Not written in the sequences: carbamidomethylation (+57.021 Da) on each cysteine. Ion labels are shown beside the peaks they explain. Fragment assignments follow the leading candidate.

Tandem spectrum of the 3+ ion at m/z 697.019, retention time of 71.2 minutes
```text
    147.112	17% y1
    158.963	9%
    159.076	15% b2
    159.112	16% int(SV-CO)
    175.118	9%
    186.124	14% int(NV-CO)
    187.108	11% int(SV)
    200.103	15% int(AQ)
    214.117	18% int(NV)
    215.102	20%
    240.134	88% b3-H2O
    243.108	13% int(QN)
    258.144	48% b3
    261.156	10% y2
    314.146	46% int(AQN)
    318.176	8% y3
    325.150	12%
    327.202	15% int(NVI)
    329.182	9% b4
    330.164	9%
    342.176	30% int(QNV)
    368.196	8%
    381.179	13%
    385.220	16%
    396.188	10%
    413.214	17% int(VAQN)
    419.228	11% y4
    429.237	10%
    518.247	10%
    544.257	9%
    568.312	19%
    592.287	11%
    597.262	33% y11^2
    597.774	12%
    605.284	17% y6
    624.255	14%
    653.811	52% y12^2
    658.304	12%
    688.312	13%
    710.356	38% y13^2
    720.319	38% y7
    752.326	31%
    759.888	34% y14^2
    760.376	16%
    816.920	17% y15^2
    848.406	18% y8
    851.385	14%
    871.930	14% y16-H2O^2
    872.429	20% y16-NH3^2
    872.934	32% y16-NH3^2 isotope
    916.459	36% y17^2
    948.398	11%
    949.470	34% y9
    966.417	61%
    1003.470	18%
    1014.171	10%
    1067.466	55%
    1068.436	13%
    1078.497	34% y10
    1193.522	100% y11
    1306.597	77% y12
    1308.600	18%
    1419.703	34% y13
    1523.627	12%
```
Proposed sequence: ASVAQNVILN(+0.98)ETKDDATGNK
Reliability: 0.99
Other possibilities: none in contention
PTMs: deamidation on N10 | Molecular formula: C86H145N25O35 | Matched intensity: 68% | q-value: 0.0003 | Protein's organism: Bdellovibrio bacteriovorus

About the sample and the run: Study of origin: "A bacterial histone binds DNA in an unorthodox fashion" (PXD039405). The sample: organism: Bdellovibrio bacteriovorus; material: cells; extract: whole cell extract; method: Q Exactive, HCD, 120 min gradient. Proteins were proteolysed with trypsin. Tandem mass spectra were obtained by HCD.